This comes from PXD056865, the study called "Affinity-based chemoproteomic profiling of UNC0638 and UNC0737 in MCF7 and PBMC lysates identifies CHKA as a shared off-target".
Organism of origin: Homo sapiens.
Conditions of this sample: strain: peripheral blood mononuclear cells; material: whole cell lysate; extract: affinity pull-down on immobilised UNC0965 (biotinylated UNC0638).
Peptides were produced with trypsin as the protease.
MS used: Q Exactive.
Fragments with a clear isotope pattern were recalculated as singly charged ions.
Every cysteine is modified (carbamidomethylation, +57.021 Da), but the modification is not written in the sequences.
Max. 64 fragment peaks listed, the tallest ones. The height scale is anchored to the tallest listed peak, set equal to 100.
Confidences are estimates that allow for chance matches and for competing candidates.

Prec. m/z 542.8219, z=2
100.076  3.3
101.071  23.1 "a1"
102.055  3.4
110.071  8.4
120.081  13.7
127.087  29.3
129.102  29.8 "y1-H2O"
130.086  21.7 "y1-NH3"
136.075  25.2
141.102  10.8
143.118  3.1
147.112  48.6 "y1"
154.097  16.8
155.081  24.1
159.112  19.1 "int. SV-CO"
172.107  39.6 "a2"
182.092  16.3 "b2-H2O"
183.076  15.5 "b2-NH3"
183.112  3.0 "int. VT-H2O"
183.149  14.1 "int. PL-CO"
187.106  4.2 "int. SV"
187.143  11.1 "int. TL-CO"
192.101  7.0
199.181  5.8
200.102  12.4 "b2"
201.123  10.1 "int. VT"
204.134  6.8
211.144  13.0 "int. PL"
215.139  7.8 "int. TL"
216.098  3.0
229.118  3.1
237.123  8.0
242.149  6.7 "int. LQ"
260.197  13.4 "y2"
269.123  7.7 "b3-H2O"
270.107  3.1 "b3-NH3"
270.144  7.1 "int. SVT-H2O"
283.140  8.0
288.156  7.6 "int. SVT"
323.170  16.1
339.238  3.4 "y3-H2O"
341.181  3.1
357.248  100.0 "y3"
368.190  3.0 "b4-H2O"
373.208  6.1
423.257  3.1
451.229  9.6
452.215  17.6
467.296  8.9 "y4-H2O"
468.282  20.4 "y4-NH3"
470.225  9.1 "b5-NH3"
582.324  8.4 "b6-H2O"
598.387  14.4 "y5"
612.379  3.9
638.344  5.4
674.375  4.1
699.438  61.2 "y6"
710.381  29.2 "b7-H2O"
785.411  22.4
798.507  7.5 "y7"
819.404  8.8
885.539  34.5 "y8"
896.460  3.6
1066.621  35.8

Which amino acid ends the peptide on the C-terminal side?
Lysine (K)

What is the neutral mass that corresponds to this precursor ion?
A neutral mass of 1083.629 Da follows from (m/z − 1.00728) × 2.

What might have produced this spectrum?
QASVTLQPLK
Estimated confidence: high
Close rivals: none close

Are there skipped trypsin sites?
No.